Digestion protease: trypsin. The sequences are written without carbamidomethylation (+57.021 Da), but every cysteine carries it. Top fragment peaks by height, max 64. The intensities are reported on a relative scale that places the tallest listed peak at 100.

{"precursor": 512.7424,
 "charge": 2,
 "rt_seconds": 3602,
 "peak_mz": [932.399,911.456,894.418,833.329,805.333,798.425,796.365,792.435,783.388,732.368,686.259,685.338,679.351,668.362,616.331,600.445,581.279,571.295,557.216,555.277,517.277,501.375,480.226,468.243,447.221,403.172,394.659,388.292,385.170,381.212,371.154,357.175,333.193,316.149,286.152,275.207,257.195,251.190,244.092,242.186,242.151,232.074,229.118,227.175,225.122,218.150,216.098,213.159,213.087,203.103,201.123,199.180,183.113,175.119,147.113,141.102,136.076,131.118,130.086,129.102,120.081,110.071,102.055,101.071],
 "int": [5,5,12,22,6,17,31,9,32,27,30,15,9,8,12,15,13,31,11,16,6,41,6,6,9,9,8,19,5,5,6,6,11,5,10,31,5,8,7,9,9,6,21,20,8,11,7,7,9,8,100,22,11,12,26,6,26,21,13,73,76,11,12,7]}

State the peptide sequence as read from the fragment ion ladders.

The precursor sits at m/z 512.7424 with charge 2+, so the neutral mass is 1023.470 Da.

y ions, from the C-terminus, starting at water plus a proton (19.018):
y1 147.113: +128.095 = K
y2 333.193: +186.080 = W
y3 480.226: +147.033 = M(+15.99)
y4 581.279: +101.053 = T
y6 796.365: +215.086 = a mass that would fit N + T, or Q + S
The last y ion falls 228.11 short of MH+, which corresponds to a mass that would fit D + L/I, or E + V, or M + P

b ladder from the N-terminus, baseline proton = 1.007:
b2 229.118: +228.111 = a mass that would fit D + L/I, or E + V, or M + P
b3 316.149: +87.031 = S

Between the cleavages of b 316.149 and y 581.279, by the precursor mass: 128.06 = Q

Putting the steps together: {228.111}SQTM(ox)WK. This is not a full sequence.

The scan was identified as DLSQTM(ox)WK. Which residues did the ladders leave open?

- DL: calculated 228.111, observed 228.111
Peptide mass: 1023.470 Da (calculated).

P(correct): 0.99
What each peak is: 101.071 = imm Q, 129.102 = y1-H2O, 130.086 = y1-NH3, 147.113 = y1, 201.123 = a2, 229.118 = b2, 316.149 = b3, 333.193 = y2, 480.226 = y3, 517.277 = y4-CH4SO, 581.279 = y4, 732.368 = y6-CH4SO, 796.365 = y6
Likely also present: LQDISSYAK, charge 2, m/z 512.77; its peaks: 218.150 = y2, 242.151 = b2, 357.175 = b3, 381.212 = y3, 468.243 = y4, 555.277 = y5, 668.362 = y6, 783.388 = y7